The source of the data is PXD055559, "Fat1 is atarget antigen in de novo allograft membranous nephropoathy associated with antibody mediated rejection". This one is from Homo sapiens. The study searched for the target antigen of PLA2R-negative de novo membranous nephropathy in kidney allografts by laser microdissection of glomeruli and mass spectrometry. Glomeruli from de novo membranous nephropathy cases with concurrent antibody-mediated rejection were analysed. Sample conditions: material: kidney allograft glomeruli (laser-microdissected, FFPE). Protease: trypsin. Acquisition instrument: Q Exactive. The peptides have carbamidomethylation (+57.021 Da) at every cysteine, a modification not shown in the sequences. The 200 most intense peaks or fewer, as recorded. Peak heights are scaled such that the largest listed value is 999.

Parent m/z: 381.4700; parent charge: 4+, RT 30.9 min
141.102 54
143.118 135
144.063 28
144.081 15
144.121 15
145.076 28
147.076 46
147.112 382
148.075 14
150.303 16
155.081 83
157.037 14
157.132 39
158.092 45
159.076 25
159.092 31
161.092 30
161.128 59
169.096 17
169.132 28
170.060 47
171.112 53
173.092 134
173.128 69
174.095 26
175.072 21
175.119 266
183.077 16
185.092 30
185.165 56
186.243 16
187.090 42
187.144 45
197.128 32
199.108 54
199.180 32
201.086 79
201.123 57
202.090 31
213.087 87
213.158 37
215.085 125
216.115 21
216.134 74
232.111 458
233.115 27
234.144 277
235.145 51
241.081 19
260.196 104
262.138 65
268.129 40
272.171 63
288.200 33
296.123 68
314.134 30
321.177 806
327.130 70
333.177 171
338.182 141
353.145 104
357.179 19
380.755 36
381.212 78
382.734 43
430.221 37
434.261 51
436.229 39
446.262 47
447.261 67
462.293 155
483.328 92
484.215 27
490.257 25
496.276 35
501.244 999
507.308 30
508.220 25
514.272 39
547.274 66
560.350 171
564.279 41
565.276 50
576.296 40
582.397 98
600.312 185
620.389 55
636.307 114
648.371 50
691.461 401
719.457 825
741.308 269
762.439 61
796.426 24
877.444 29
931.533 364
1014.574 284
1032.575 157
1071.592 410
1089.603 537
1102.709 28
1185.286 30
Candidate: VLK(me)QVHPDTGISSK (0.85)
Theoretical neutral mass: 1521.8515 Da
Cleavages seen: 10 of 13
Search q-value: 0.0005
Neutral mass: 1521.851 Da
Residues whose order the peaks leave open: V1-L2, K3-Q4, P7-D8
Peak labels: int GI-CO at 143.118 | int GI-CO iso1 at 144.121 | int SS-CO at 147.076 | y1 at 147.112 | int TG at 159.076 | y3(2+) at 161.092 | b3-H2O(2+) at 169.132 | int GI at 171.112 | int IS-CO at 173.128 | int SS at 175.072 | int PD-CO at 185.092 | a2 at 185.165 | int IS at 201.123 | int PD at 213.087 | b2 at 213.158 | y2-H2O at 216.134 | y2 at 234.144 | y2 iso1 at 235.145 | int PDT-H2O at 296.123 | int PDT at 314.134 | y3 at 321.177 | y4 at 434.261 | b4 at 483.328 | b5 at 582.397 | a6 at 691.461 | b6 at 719.457 | b8 at 931.533 | b9-H2O at 1014.574 | b9 at 1032.575 | b10-H2O at 1071.592 | b10 at 1089.603